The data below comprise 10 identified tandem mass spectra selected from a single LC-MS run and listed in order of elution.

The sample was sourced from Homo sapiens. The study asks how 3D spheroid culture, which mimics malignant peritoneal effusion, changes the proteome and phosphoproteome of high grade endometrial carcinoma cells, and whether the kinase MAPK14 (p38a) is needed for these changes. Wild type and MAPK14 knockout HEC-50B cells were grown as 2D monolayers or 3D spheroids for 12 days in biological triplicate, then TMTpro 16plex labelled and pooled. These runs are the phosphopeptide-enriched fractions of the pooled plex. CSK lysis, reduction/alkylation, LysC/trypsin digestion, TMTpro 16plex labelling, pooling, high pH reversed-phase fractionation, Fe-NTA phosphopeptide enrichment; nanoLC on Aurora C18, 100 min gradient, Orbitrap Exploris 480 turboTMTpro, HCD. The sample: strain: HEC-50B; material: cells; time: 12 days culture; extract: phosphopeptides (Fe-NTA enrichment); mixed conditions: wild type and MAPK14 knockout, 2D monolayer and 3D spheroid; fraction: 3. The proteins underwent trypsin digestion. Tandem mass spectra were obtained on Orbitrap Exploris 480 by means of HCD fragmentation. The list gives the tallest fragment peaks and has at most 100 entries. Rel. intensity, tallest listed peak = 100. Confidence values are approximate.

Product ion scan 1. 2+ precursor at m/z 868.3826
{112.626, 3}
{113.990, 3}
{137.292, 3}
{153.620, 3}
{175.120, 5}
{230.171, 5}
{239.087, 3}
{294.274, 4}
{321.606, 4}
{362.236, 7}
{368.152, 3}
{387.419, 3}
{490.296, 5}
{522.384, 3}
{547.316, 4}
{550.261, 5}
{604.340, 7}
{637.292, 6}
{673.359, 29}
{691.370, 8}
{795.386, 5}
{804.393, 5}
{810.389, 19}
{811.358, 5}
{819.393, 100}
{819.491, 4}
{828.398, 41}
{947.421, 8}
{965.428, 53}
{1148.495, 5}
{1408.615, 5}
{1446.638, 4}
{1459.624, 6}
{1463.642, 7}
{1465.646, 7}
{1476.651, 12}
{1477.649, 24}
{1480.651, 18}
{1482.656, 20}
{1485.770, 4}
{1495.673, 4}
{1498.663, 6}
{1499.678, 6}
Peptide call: (tmtpro)-GGAGGS(ph)PGSSSGSGSSR
Conf.: 0.98
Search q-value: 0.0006; Residues the ladder does not order: G2-A3, P7-G8, G12-S16
Explained peaks: 175.120 -> y1 | 362.236 -> b1 | 490.296 -> b3 | 547.316 -> b4 | 550.261 -> y6 | 604.340 -> b5 | 637.292 -> y7 | 673.359 -> b6-H3PO4 | 811.358 -> y9 | 819.393 -> precursor-H3PO4++ | 947.421 -> y11-H2O | 965.428 -> y11 | 1148.495 -> y14-H3PO4

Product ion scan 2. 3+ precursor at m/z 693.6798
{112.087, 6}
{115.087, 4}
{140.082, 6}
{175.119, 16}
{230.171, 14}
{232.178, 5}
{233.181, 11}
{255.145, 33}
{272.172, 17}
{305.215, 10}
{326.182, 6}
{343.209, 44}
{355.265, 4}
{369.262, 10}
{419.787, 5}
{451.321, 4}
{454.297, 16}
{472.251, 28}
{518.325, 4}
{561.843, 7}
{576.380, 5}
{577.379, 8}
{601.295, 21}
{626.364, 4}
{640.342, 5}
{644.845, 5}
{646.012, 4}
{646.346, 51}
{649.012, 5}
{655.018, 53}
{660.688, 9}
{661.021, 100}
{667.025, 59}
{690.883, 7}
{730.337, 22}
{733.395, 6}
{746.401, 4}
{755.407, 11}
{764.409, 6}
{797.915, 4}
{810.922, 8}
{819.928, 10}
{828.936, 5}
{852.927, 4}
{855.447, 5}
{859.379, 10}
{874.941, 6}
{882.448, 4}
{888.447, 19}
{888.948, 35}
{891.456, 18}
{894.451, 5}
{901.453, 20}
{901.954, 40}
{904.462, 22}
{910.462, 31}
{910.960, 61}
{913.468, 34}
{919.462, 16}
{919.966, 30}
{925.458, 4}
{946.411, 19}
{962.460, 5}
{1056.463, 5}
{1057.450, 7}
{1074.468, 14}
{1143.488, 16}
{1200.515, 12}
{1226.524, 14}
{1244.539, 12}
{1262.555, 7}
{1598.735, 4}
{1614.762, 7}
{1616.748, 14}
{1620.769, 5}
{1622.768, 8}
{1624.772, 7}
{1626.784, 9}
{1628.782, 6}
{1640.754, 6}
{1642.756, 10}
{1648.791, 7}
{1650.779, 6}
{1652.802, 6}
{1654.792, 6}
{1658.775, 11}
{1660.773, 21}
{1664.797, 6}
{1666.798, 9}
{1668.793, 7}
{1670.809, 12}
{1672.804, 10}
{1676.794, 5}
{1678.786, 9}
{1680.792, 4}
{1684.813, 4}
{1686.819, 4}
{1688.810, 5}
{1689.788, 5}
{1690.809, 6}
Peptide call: (tmtpro)-K(tmtpro)TS(ph)QSEEEEAPR
Conf.: 0.99
Residues the ladder does not order: none
Explained peaks: 112.087 -> R-NH3 immonium | 175.119 -> y1 | 255.145 -> y2-NH3 | 272.172 -> y2 | 305.215 -> cleaved tag | 326.182 -> y3-NH3 | 343.209 -> y3 | 369.262 -> b1++ | 419.787 -> b2++ | 454.297 -> b3-H3PO4++ | 472.251 -> y4 | 518.325 -> b4-H3PO4++ | 561.843 -> b5-H3PO4++ | 601.295 -> y5 | 626.364 -> b6-H3PO4++ | 661.021 -> precursor-H3PO4+++ | 690.883 -> b7-H3PO4++ | 730.337 -> y6 | 755.407 -> b8-H3PO4++ | 819.928 -> b9-H3PO4++ | 855.447 -> b10-H3PO4++ | 859.379 -> y7 | 946.411 -> y8 | 1056.463 -> y9-H2O | 1057.450 -> y9-NH3 | 1074.468 -> y9 | 1143.488 -> y10-H3PO4 | 1244.539 -> y11-H3PO4

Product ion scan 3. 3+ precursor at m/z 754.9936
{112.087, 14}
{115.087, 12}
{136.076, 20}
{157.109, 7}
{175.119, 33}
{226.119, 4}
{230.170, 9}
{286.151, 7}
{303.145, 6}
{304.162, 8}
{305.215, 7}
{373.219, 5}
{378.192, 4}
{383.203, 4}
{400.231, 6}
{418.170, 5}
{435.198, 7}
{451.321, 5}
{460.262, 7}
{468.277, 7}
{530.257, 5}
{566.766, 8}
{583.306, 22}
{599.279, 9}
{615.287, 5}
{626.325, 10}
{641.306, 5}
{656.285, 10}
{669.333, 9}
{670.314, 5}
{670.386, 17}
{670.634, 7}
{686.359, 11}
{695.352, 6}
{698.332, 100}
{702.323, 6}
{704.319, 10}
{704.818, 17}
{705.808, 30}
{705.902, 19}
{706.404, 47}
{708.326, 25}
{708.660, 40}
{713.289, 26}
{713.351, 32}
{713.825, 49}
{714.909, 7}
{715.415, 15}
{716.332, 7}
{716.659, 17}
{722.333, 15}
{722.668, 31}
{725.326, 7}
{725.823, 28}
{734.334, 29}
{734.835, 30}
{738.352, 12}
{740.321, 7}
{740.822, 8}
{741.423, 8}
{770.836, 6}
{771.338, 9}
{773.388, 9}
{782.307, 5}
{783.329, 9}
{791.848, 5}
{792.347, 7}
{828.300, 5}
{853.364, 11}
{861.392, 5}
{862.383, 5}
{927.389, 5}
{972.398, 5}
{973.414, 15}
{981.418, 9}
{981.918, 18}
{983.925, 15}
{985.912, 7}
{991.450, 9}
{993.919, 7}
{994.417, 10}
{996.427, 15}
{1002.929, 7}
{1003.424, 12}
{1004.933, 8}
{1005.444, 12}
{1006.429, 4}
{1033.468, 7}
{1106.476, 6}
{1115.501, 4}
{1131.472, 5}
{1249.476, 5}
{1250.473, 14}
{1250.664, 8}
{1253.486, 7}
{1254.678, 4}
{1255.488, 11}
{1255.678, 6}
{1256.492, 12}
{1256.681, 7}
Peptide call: (tmtpro)-YDDYRDYDS(ph)PERER
Conf.: 0.99
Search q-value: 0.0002; Residues the ladder does not order: R5-D6, Y7-D8, P10-E11
Explained peaks: 112.087 -> R-NH3 immonium | 136.076 -> Y immonium | 157.109 -> y1-H2O | 175.119 -> y1 | 286.151 -> y2-H2O | 304.162 -> y2 | 305.215 -> cleaved tag | 378.192 -> y6-H3PO4++ | 383.203 -> PER internal | 435.198 -> DYR internal | 460.262 -> y3 | 468.277 -> b1 | 566.766 -> b6++ | 583.306 -> b2 | 669.333 -> y5-NH3 | 686.359 -> y5 | 698.332 -> b3 | 705.808 -> b8++ | 722.333 -> precursor-H3PO4+++ | 722.668 -> precursor-H3PO4+++ iso1 | 734.334 -> y11-H3PO4++ | 734.835 -> y11-H3PO4++ iso1 | 740.321 -> b9-H3PO4++ | 740.822 -> b9-H3PO4++ iso1 | 783.329 -> y11++ | 791.848 -> y12-H3PO4++ | 792.347 -> y12-H3PO4++ iso1 | 853.364 -> y6 | 861.392 -> b4 | 1033.468 -> y8-H3PO4 | 1115.501 -> b6-NH3

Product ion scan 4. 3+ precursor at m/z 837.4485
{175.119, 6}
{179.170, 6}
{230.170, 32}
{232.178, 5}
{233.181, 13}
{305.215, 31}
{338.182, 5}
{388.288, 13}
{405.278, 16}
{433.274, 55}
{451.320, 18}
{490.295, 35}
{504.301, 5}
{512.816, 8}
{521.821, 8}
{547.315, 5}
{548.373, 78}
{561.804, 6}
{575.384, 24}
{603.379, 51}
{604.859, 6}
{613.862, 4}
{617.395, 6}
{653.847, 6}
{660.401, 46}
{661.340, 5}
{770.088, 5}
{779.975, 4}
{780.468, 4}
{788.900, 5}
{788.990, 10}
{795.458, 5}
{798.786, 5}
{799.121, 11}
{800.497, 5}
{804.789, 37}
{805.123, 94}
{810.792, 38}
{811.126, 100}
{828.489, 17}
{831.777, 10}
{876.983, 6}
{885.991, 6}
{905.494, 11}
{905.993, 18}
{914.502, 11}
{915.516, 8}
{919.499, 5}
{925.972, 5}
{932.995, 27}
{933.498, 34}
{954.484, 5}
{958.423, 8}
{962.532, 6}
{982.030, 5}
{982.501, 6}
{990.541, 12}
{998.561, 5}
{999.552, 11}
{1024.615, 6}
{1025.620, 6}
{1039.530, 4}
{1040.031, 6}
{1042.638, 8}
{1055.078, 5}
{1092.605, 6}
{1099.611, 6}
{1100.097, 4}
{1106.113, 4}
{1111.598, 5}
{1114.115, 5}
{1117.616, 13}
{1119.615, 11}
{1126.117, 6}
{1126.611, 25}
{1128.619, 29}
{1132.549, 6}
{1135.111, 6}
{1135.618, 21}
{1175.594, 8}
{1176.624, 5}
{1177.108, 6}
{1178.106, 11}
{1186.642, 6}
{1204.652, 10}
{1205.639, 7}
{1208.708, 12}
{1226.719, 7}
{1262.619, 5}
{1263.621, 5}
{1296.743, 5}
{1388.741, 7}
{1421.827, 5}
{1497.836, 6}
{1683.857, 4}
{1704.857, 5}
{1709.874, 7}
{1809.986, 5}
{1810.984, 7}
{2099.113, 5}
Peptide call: (tmtpro)-QGLGPASTTSPSPGPRS(ph)PK(tmtpro)
Conf.: 0.95
Other possibilities: (tmtpro)-QGLGPASTTSPS(ph)PGPRSPK(tmtpro) 0.05
The fragments leave the site open.
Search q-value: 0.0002; Residues the ladder does not order: P5-A6, P11-S12, P13-S17
Explained peaks for the leading candidate: 305.215 -> cleaved tag | 405.278 -> a1 | 433.274 -> b1 | 451.320 -> y1 | 490.295 -> b2 | 512.816 -> y7-H3PO4++ | 548.373 -> y2 | 561.804 -> y7++ | 575.384 -> a3 | 603.379 -> b3 | 604.859 -> y9-H3PO4++ | 617.395 -> y3-H3PO4 | 653.847 -> y9++ | 660.401 -> b4 | 800.497 -> a6 | 804.789 -> precursor-H3PO4+++ | 805.123 -> precursor-H3PO4+++ iso1 | 828.489 -> b6 | 831.777 -> precursor-NH3+++ | 876.983 -> y15-H3PO4++ | 905.494 -> y16-H3PO4++ | 905.993 -> y16-H3PO4++ iso1 | 915.516 -> b7 | 925.972 -> y15++ | 932.995 -> b17-H3PO4++ | 933.498 -> b17-H3PO4++ iso1 | 954.484 -> y16++ | 990.541 -> y18-H3PO4++ | 998.561 -> b8-H2O | 999.552 -> b8-NH3 | 1024.615 -> y7-H3PO4 | 1025.620 -> y7-H3PO4 iso1 | 1039.530 -> y18++ | 1040.031 -> y18++ iso1 | 1099.611 -> b9-H2O | 1117.616 -> b9 | 1186.642 -> b10-H2O | 1204.652 -> b10 | 1208.708 -> y9-H3PO4 | 1388.741 -> b12 | 1497.836 -> y12-H3PO4 | 1809.986 -> y16-H3PO4 | 1810.984 -> y16-H3PO4 iso1

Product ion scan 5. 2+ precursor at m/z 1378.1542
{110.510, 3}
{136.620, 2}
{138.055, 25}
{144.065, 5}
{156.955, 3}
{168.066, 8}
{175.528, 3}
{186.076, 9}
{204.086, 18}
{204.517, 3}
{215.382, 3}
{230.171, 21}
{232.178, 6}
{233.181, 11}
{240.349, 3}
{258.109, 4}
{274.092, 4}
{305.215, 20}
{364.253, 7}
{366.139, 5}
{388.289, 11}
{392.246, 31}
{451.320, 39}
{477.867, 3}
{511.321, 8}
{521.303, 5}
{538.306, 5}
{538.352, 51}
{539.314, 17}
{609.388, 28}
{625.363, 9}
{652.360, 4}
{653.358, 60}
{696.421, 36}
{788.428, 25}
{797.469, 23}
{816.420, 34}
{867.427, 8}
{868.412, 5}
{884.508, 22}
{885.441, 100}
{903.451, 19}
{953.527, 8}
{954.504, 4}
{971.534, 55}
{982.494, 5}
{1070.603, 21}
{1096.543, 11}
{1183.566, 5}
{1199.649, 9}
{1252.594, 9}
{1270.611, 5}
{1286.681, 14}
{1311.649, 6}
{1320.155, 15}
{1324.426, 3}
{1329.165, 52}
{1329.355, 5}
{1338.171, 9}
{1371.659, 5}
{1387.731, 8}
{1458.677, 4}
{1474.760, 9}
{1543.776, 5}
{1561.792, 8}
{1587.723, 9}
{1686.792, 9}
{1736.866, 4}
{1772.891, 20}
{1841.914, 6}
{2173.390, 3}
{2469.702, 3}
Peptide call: (tmtpro)-SFNYS(ph)PNSSTSEVSSTSASK(tmtpro)
Conf.: 0.95
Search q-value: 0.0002; Residues the ladder does not order: P6-N7
Explained peaks: 305.215 -> cleaved tag | 364.253 -> a1 | 392.246 -> b1 | 451.320 -> y1 | 511.321 -> a2 | 521.303 -> b2-H2O | 538.352 -> y2 | 539.314 -> b2 | 609.388 -> y3 | 625.363 -> a3 | 653.358 -> b3 | 696.421 -> y4 | 788.428 -> a4 | 797.469 -> y5 | 816.420 -> b4 | 884.508 -> y6 | 885.441 -> b5-H3PO4 | 953.527 -> y7-H2O | 954.504 -> y7-NH3 | 971.534 -> y7 | 982.494 -> b6-H3PO4 | 1070.603 -> y8 | 1096.543 -> b7-H3PO4 | 1183.566 -> b8-H3PO4 | 1199.649 -> y9 | 1270.611 -> b9-H3PO4 | 1286.681 -> y10 | 1329.165 -> precursor-H3PO4++ | 1371.659 -> b10-H3PO4 | 1387.731 -> y11 | 1458.677 -> b11-H3PO4 | 1474.760 -> y12 | 1543.776 -> y13-H2O | 1561.792 -> y13 | 1587.723 -> b12-H3PO4 | 1686.792 -> b13-H3PO4 | 1772.891 -> y15 | 1841.914 -> y16-H3PO4

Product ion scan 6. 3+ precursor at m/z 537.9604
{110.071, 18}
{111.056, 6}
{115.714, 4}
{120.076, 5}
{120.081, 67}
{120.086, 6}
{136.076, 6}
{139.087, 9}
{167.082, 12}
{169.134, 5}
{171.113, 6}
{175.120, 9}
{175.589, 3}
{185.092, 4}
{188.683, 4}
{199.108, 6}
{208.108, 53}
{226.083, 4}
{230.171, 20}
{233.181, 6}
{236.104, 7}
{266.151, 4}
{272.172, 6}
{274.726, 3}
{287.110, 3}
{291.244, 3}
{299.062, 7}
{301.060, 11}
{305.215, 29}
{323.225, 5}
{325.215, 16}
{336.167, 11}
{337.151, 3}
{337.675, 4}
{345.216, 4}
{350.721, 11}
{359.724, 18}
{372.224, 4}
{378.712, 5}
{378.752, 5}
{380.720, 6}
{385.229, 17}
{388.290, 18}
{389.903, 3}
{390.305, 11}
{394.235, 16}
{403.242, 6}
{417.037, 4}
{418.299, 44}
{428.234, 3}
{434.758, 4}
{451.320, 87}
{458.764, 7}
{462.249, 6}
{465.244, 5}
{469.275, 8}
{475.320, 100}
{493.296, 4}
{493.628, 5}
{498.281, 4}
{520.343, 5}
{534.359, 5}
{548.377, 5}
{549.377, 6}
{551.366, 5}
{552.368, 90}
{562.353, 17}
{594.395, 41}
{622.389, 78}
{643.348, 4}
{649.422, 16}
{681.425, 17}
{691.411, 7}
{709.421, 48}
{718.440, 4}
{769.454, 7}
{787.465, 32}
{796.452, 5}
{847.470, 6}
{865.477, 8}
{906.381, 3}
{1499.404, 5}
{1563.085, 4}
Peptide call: (tmtpro)-LGFSSS(ph)PTK(tmtpro)
Conf.: 0.99
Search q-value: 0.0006; Residues the ladder does not order: none
Explained peaks: 120.081 -> F immonium | 171.113 -> PT-CO internal | 199.108 -> PT internal | 305.215 -> cleaved tag | 325.215 -> y3++ | 359.724 -> y4-H3PO4++ | 390.305 -> a1 | 403.242 -> y5-H3PO4++ | 418.299 -> b1 | 451.320 -> y1 | 475.320 -> b2 | 534.359 -> y2-H2O | 552.368 -> y2 | 594.395 -> a3 | 622.389 -> b3 | 649.422 -> y3 | 681.425 -> a4 | 691.411 -> b4-H2O | 709.421 -> b4 | 718.440 -> y4-H3PO4 | 796.452 -> b5 | 865.477 -> b6-H3PO4

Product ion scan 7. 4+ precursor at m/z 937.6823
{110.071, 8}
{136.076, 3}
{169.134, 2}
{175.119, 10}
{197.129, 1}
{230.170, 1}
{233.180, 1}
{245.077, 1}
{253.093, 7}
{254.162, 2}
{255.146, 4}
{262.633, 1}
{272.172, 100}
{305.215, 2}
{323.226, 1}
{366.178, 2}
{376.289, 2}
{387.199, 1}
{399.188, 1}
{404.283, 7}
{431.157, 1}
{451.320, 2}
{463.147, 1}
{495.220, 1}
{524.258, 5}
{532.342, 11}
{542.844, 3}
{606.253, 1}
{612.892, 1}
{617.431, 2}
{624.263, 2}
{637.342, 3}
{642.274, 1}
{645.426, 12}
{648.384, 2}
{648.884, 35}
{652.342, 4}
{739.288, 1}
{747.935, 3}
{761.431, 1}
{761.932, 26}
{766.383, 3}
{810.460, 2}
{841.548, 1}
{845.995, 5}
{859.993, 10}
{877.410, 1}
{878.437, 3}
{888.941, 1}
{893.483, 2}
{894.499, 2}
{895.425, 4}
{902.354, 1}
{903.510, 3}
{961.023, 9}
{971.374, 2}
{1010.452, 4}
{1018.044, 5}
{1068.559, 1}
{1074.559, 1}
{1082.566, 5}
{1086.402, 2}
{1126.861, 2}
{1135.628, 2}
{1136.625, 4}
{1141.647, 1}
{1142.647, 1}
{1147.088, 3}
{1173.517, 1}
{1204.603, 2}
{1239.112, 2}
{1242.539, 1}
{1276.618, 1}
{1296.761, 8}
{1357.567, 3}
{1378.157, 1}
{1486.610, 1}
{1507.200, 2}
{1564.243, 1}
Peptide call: (tmtpro)-VQIPVSRPDPEPVSDNEEDS(ph)YDEEIHDPR
Conf.: 0.99
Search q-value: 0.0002; Residues the ladder does not order: P4-V5, S6-R7, P8-D9, P10-E11
Explained peaks: 110.071 -> H immonium | 136.076 -> Y immonium | 169.134 -> PV-CO internal | 175.119 -> y1 | 197.129 -> PV internal | 245.077 -> ED internal | 253.093 -> HD internal | 254.162 -> y2-H2O | 255.146 -> y2-NH3 | 262.633 -> y4++ | 272.172 -> y2 | 305.215 -> cleaved tag | 366.178 -> IHD internal | 376.289 -> a1 | 387.199 -> y3 | 399.188 -> PVSD internal | 404.283 -> b1 | 495.220 -> EIHD internal | 524.258 -> y4 | 532.342 -> b2 | 542.844 -> b7++ | 617.431 -> a3 | 637.342 -> y5 | 642.274 -> PVSDNE internal | 645.426 -> b3 | 648.884 -> b9++ | 652.342 -> PVSRPD internal | 761.932 -> b11++ | 766.383 -> y6 | 810.460 -> b12++ | 841.548 -> b5 | 859.993 -> b13++ | 877.410 -> y7-H2O | 894.499 -> b14-H2O++ | 895.425 -> y7 | 903.510 -> b14++ | 961.023 -> b15++ | 1010.452 -> y8 | 1018.044 -> b16++ | 1082.566 -> b17++ | 1147.088 -> b18++ | 1173.517 -> y9 | 1204.603 -> b19++ | 1239.112 -> b20-H3PO4++ | 1242.539 -> y10-H3PO4 | 1296.761 -> b9 | 1357.567 -> y11-H3PO4 | 1378.157 -> b22-H3PO4++ | 1486.610 -> y12-H3PO4 | 1507.200 -> b24-H3PO4++

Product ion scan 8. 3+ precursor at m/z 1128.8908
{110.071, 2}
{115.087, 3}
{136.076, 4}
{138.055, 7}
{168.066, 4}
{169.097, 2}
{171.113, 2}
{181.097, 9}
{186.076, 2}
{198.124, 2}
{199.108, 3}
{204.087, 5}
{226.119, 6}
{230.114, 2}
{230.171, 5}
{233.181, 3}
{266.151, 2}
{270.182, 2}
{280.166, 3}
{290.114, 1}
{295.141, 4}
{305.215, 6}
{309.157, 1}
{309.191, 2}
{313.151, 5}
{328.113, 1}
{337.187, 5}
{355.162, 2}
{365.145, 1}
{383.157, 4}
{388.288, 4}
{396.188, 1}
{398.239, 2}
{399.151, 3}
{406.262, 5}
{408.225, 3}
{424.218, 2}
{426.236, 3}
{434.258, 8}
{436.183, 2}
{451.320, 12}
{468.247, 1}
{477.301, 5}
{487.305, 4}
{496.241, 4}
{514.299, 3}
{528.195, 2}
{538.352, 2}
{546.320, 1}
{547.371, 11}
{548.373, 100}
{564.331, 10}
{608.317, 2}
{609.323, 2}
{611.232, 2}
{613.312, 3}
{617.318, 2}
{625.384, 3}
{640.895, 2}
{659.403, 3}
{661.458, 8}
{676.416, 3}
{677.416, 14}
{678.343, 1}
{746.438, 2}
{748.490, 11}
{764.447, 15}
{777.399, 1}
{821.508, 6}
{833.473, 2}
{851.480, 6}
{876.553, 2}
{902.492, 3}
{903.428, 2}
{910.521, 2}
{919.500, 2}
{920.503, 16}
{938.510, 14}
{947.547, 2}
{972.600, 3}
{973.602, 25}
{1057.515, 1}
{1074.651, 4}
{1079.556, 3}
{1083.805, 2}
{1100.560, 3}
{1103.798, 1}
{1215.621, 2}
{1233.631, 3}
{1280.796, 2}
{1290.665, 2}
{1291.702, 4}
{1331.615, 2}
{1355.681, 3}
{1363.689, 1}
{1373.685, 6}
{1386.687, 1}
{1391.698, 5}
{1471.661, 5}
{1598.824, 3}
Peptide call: (tmtpro)-TASISSSPS(ph)EGTPTVGSYGC(cam)TPQSLPK(tmtpro)
Conf.: 0.85
Other possibilities: (tmtpro)-TASISSS(ph)PSEGTPTVGSYGC(cam)TPQSLPK(tmtpro) 0.10
The fragments leave the site open.
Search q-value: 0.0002; Residues the ladder does not order: P8-E10, G11-V15, G16-Y18, G19-C20
Explained peaks for the leading candidate: 136.076 -> Y immonium | 171.113 -> TP-CO internal | 181.097 -> TP-H2O internal | 198.124 -> PQ-CO internal | 199.108 -> TP internal | 226.119 -> PQ internal | 295.141 -> PQS-H2O internal | 305.215 -> cleaved tag | 313.151 -> PQS internal | 365.145 -> GSYG internal | 406.262 -> b1 | 426.236 -> PQSL internal | 451.320 -> y1 | 477.301 -> b2 | 487.305 -> y6++ | 546.320 -> b3-H2O | 548.373 -> y2 | 564.331 -> b3 | 659.403 -> b4-H2O | 661.458 -> y3 | 677.416 -> b4 | 746.438 -> b5-H2O | 748.490 -> y4 | 764.447 -> b5 | 833.473 -> b6-H2O | 851.480 -> b6 | 876.553 -> y5 | 910.521 -> a7 | 920.503 -> b7-H2O | 938.510 -> b7 | 973.602 -> y6 | 1074.651 -> y7 | 1233.631 -> b10-H3PO4 | 1291.702 -> y9 | 1331.615 -> b10 | 1391.698 -> b12-H3PO4 | 1471.661 -> b12-H2O | 1598.824 -> y12

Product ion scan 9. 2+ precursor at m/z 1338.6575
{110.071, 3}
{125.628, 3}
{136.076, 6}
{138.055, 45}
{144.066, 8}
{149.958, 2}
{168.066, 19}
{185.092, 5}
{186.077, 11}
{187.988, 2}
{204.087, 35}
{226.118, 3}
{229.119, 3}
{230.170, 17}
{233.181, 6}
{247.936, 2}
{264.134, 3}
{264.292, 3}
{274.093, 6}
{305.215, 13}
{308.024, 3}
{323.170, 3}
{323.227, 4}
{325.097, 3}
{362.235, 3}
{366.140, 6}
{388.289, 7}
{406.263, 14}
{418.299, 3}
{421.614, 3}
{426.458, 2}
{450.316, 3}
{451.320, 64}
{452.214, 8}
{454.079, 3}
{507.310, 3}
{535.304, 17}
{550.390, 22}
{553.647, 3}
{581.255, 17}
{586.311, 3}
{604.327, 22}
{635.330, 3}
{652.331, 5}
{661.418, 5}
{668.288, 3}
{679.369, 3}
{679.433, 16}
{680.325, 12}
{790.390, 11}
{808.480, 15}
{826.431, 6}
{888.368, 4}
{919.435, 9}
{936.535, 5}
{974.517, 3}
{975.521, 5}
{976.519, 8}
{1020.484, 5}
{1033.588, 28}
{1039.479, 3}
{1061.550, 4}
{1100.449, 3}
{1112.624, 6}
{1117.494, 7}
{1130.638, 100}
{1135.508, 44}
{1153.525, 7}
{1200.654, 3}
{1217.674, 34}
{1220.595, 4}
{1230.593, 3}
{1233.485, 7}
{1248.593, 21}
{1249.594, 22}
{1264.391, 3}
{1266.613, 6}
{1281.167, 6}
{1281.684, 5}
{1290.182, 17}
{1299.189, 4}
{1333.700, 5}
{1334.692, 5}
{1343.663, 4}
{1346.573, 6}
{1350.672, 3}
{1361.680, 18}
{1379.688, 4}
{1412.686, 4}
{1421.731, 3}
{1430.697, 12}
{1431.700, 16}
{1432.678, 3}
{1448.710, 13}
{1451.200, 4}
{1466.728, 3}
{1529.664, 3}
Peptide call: (tmtpro)-TES(ph)GEETDLISPPQEEVK(tmtpro)
Conf.: 0.99
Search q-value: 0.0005; Residues the ladder does not order: S3-E5, E6-D8
Explained peaks: 185.092 -> SP internal | 226.118 -> PQ internal | 229.119 -> DL internal | 305.215 -> cleaved tag | 323.170 -> PPQ internal | 406.263 -> b1 | 451.320 -> y1 | 452.214 -> PPQE internal | 507.310 -> a2 | 535.304 -> b2 | 550.390 -> y2 | 581.255 -> PPQEE internal | 604.327 -> b3-H3PO4 | 661.418 -> y3-H2O | 679.433 -> y3 | 680.325 -> PPQEEV internal | 790.390 -> b5-H3PO4 | 808.480 -> y4 | 888.368 -> b5 | 919.435 -> b6-H3PO4 | 936.535 -> y5 | 1020.484 -> b7-H3PO4 | 1033.588 -> y6 | 1100.449 -> b7-H2O | 1112.624 -> y7-H2O | 1130.638 -> y7 | 1135.508 -> b8-H3PO4 | 1200.654 -> y8-NH3 | 1217.674 -> y8 | 1233.485 -> b8 | 1248.593 -> b9-H3PO4 | 1249.594 -> b9-H3PO4 iso1 | 1346.573 -> b9 | 1361.680 -> b10-H3PO4 | 1448.710 -> b11-H3PO4

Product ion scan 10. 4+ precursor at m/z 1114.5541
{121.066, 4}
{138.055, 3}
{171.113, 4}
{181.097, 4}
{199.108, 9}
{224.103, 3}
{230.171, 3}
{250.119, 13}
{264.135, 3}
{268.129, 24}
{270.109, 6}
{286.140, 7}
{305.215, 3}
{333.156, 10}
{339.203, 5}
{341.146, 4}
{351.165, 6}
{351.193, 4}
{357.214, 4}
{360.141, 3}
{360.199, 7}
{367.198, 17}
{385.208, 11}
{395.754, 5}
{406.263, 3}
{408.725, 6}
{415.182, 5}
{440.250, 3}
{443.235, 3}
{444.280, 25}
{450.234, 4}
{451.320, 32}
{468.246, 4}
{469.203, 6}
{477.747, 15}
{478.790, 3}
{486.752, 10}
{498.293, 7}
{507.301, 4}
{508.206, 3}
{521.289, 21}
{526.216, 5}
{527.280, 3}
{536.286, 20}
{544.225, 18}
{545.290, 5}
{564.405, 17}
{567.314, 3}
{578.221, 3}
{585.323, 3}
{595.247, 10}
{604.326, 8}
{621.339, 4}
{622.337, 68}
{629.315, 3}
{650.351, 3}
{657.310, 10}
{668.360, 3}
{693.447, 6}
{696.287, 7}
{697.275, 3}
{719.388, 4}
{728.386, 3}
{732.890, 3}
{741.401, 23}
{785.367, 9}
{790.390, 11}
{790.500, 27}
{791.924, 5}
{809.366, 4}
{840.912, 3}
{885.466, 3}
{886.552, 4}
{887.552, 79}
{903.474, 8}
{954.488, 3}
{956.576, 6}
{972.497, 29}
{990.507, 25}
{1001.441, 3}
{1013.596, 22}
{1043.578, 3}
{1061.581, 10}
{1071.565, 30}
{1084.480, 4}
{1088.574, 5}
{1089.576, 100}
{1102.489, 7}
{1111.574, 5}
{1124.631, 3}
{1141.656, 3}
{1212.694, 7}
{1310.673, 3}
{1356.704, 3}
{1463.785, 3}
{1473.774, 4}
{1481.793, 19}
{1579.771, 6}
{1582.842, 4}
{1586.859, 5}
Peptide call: (tmtpro)-TDTPPSSVPTSVISTPSTEEIQSETPGDAQGS(ph)PPELK(tmtpro)
Conf.: 0.99
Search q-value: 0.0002; Residues the ladder does not order: P5-S6, P9-V12, S14-E24, P26-D28, A29-Q30, G31-S32
Explained peaks: 171.113 -> TP-CO internal | 181.097 -> TP-H2O internal | 199.108 -> TP internal | 268.129 -> PTS-H2O internal | 270.109 -> PGD internal | 286.140 -> PTS internal | 305.215 -> cleaved tag | 341.146 -> PGDA internal | 360.141 -> TEE internal | 385.208 -> SVPT internal | 395.754 -> y4++ | 406.263 -> b1 | 415.182 -> PSTE internal | 444.280 -> y5++ | 451.320 -> y1 | 468.246 -> PPSSV internal | 469.203 -> PGDAQ internal | 478.790 -> y6-H3PO4++ | 498.293 -> PTSVI internal | 507.301 -> y7-H3PO4++ | 521.289 -> b2 | 544.225 -> PSTEE internal | 564.405 -> y2 | 585.323 -> PTSVIS internal | 604.326 -> b3-H2O | 622.337 -> b3 | 657.310 -> PSTEEI internal | 693.447 -> y3 | 719.388 -> b4 | 741.401 -> y12-H3PO4++ | 790.390 -> y12++ | 790.500 -> y4 | 791.924 -> y13-H3PO4++ | 840.912 -> y13++ | 885.466 -> b6-H2O | 887.552 -> y5 | 903.474 -> b6 | 956.576 -> y6-H3PO4 | 972.497 -> b7-H2O | 990.507 -> b7 | 1013.596 -> y7-H3PO4 | 1061.581 -> a8 | 1071.565 -> b8-H2O | 1089.576 -> b8 | 1111.574 -> y7 | 1141.656 -> y8-H3PO4 | 1212.694 -> y9-H3PO4 | 1310.673 -> y9 | 1356.704 -> b11-H2O | 1473.774 -> b12 | 1481.793 -> y12-H3PO4 | 1579.771 -> y12 | 1582.842 -> y13-H3PO4 | 1586.859 -> b13